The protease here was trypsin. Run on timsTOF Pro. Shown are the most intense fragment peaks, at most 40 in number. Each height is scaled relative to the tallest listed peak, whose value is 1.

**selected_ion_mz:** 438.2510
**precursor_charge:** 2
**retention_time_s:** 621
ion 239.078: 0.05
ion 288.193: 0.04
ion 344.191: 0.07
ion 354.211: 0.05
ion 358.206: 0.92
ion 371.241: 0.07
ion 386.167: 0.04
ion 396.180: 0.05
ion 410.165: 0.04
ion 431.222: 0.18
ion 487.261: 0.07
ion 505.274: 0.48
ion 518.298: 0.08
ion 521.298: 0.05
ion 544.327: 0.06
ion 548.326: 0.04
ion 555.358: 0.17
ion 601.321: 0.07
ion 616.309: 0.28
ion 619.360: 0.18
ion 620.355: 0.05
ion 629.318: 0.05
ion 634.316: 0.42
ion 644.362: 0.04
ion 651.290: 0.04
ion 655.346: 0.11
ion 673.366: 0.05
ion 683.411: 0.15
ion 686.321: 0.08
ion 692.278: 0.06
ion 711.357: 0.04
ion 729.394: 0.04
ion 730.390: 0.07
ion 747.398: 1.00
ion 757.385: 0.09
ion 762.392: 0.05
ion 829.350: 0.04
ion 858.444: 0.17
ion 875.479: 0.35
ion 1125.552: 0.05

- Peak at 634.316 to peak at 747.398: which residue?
  The spacing of 113.082 matches leucine or isoleucine (L/I), whose residue mass is 113.084.

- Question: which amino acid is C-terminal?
  K (lysine).

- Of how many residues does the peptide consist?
  It contains 8 residues.

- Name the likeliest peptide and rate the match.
  KLEFPGGK (confidence 99%)

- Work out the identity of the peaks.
  747.398 -> y7, 358.206 -> y4, 505.274 -> y5, 634.316 -> y6, 616.309 -> y6-H2O, 655.346 -> b6-NH3, 518.298 -> b4, 729.394 -> b7

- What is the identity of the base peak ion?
  Ion: y7. m/z: 747.398. Corresponds to the last 7 residues (LEFPGGK), charge 1+.

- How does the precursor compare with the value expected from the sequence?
  Using the theoretical m/z of 438.2529, one obtains an error of -4.3 ppm.